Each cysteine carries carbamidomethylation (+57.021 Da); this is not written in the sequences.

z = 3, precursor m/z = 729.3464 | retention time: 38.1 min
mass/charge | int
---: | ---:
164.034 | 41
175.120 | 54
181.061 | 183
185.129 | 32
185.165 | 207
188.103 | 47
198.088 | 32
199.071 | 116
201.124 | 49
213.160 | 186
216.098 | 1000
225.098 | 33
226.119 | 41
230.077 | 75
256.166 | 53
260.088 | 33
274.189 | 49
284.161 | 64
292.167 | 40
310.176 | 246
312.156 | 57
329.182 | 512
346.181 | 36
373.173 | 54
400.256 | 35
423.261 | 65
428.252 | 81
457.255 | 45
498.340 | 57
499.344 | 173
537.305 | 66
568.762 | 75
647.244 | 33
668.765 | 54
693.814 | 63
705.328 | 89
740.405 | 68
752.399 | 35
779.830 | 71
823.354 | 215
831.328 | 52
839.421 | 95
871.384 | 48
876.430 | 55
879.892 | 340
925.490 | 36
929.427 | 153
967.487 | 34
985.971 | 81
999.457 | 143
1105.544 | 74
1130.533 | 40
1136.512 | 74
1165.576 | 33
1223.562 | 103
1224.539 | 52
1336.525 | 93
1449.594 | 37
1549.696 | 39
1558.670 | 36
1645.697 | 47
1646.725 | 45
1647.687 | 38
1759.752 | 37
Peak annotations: [(310.176, "y2"), (423.261, "y3"), (537.305, "y4"), (752.399, "y6"), (839.421, "y7"), (999.457, "y8"), (1136.512, "y9"), (568.762, "y9^2"), (1223.562, "y10"), (693.814, "y11^2"), (1558.670, "y13"), (779.830, "y13^2"), (1645.697, "y14"), (823.354, "y14^2"), (879.892, "y15^2"), (929.427, "y16^2"), (985.971, "y17^2"), (216.098, "b2"), (329.182, "b3"), (428.252, "b4"), (292.167, "y2-H2O"), (871.384, "y15-NH3^2"), (198.088, "b2-H2O"), (199.071, "b2-NH3"), (312.156, "b3-NH3"), (188.103, "a2"), (400.256, "a4"), (185.165, "internal-LV-CO"), (201.124, "internal-LS"), (213.160, "internal-LV"), (225.098, "internal-SH"), (260.088, "internal-SGD"), (373.173, "internal-LSGD")]
Likeliest peptide: SQLVLSGDYSHCSSQNLYK (99%)
PTMs: only the fixed ones; Chemical formula: C93H144N26O33S; Calculated monoisotopic mass: 2185.0110 Da; Precursor error: +2.9 ppm; Explained intensity: 71%; Backbone bonds with an ion: 14 of 18; Observed mass: 2185.017 Da; Order not fixed by the main ion series: S1-Q2, G7-D8, S14-Q15, Y18-K19

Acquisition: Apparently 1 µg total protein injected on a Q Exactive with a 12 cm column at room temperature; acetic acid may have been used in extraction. The enzyme used for digestion was trypsin. The fragmentation method was HCD.